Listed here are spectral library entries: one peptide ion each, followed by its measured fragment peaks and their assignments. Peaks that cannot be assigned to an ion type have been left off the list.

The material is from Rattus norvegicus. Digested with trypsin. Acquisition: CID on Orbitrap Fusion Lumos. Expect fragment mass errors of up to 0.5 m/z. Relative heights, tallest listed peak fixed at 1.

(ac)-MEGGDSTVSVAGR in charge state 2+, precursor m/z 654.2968
232.1/0.20 = y2
303.2/0.48 = y3
402.2/0.30 = y4
417.1/0.04 = b4
489.2/1.00 = y5
532.2/0.10 = b5
567.8/0.69 = y12++
588.3/0.37 = y6
619.2/0.14 = b6
645.3/0.74 = parent-H2O++
689.4/0.11 = y7
702.3/0.22 = b7-H2O
720.2/0.09 = b7
776.4/0.17 = y8
801.3/0.80 = b8-H2O
802.1/0.03 = b8-H2O M+1
819.3/0.33 = b8
888.3/0.04 = b9-H2O
891.4/0.07 = y9
906.3/0.26 = b9
948.5/0.09 = y10
987.4/0.70 = b10-H2O
1005.4/0.27 = b10 or y11
1076.5/0.51 = b11
1077.4/0.04 = b11 M+1
1134.5/0.03 = y12
Confidence in the match: 0.99

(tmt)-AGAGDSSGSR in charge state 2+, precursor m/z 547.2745
175.1/0.02 = y1
358.3/0.02 = b2
429.2/0.05 = b3
475.2/0.04 = y5-H2O
486.2/0.04 = b4
493.2/0.98 = y5
494.1/0.05 = y5 M+1
538.3/0.42 = parent-H2O++
601.2/1.00 = b5
602.2/0.03 = b5 M+1
665.2/0.03 = y7
688.3/0.04 = b6
793.3/0.15 = y9
832.3/0.06 = b8
919.4/0.09 = b9
Confidence in the match: 0.99